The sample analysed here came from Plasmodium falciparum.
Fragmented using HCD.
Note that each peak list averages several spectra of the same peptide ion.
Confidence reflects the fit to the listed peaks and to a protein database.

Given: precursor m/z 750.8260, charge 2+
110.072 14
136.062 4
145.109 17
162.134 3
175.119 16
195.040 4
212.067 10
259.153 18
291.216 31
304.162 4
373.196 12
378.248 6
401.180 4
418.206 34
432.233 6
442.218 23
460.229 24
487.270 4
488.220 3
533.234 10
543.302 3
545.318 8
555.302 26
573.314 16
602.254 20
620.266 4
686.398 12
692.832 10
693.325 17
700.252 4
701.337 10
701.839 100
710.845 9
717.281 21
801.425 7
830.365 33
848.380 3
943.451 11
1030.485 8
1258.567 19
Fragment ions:
175.119: y1
304.162: y2
418.206: y3
533.234: y4
259.153: b1
373.196: b2
460.229: b3
573.314: b4
686.398: b5
801.425: b6
401.180: y3-NH3
602.254: y5-H3PO4
717.281: y6-H3PO4
830.365: y7-H3PO4
943.451: y8-H3PO4
1030.485: y9-H3PO4
442.218: b3-H2O
555.302: b4-H2O
432.233: a3
545.318: a4
701.839: prec-H3PO4++
145.109: tag ion
Ranked matches:
  [iTRAQ4plex]-NNSIIDS[Phospho]DNER (high, 99%)
PTMs: an iTRAQ 4-plex tag on the N-terminus and phosphorylation on S7
Formula: C53[13C]3H94N18[15N]O27P
Calculated monoisotopic mass: 1499.6375 Da
Explained intensity: 73%
Residues the ladder does not order: none